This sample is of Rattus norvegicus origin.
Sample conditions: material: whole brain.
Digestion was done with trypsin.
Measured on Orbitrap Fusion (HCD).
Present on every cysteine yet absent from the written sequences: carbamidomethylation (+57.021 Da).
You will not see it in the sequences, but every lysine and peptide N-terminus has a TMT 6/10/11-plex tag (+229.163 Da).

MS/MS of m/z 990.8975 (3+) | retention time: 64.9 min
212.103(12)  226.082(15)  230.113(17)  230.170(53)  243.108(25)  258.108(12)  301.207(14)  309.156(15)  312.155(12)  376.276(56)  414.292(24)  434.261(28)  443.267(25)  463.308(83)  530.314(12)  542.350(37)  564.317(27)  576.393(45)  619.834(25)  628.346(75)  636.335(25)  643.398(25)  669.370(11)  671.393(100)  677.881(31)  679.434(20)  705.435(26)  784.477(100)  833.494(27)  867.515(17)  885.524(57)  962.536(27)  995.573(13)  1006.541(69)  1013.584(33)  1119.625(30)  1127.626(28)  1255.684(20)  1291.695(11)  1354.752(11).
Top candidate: ALQELTQNQVVLLDTLEQEISK (near certain)
Formula: C125[13C]8H226N30[15N]2O43
Error: +0.5 ppm
Explained intensity: 67%
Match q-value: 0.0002
Protein's organism: Rattus norvegicus
Observed mass: 2969.671 Da
Stretches of unproven order: V11-L13, D14-L16
Ion assignments: {"212.103": "internal TQ-H2O", "230.113": "internal TQ", "230.170": "tag ion", "243.108": "internal QN", "258.108": "internal QE", "301.207": "b1", "376.276": "y1", "414.292": "b2", "463.308": "y2", "542.350": "b3", "576.393": "y3", "643.398": "a4", "671.393": "b4", "705.435": "y4", "784.477": "b5", "833.494": "y5", "867.515": "b6-H2O", "885.524": "b6", "962.536": "y6", "995.573": "b7-H2O", "1013.584": "b7", "1127.626": "b8", "1255.684": "b9", "1291.695": "y9", "1354.752": "b10"}